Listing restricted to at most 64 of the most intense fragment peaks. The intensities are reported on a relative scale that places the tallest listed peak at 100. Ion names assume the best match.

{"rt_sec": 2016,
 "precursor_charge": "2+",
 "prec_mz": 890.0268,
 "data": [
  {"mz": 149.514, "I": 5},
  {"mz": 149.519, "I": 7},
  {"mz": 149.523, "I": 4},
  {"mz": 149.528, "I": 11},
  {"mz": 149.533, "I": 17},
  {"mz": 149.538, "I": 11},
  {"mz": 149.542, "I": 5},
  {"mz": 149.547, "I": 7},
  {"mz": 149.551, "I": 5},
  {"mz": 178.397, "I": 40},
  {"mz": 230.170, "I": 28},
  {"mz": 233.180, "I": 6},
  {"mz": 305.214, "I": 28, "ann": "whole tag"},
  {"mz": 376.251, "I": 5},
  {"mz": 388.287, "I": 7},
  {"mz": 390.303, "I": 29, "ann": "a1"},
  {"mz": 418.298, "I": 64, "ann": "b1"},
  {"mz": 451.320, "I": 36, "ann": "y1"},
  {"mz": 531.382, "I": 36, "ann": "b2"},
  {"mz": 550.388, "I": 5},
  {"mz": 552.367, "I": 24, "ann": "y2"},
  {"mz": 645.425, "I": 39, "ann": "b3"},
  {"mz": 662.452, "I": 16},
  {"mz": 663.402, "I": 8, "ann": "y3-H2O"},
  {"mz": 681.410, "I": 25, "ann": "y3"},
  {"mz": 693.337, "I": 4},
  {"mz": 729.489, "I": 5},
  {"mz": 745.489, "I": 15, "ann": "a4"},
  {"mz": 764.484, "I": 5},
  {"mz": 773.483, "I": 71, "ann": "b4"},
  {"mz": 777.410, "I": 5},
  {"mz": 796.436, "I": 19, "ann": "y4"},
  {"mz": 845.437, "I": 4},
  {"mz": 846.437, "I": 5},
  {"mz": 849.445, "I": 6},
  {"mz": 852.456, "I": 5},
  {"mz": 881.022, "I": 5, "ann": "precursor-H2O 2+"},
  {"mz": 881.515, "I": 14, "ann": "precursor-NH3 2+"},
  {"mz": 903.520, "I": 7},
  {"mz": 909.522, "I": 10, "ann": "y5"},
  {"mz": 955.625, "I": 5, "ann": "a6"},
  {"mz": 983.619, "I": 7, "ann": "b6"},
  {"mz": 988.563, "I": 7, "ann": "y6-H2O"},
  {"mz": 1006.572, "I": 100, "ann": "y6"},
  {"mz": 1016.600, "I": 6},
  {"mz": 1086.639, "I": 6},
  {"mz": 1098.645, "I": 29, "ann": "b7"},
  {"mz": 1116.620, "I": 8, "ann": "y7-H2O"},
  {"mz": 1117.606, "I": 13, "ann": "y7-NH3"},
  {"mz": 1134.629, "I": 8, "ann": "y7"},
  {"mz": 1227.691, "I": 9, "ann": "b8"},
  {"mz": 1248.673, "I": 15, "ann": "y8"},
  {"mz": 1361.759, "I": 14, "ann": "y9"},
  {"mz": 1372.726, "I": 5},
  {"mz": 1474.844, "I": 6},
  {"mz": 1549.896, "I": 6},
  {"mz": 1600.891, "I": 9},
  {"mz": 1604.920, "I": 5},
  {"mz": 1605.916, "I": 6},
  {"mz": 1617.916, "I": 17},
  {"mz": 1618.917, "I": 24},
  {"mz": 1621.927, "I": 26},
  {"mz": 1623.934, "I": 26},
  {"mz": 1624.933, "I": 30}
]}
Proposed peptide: [TMTpro]-LLNQPLDETK[TMTpro]
Confidence: confident
Mods: a TMTpro tag on the N-terminus and a TMTpro tag on K10; Calculated mass: 1778.0435 Da; Share of listed intensity explained: 62%

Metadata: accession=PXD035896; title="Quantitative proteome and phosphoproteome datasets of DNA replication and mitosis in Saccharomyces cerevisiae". Taxon: Saccharomyces cerevisiae. Experimental condition: strain: W303; material: cells; genotype: wild type; medium: YEPD (yeast extract, peptone, glucose); method: TMT isobaric labelling. The sample was digested using trypsin. The peptide ions were fragmented by HCD.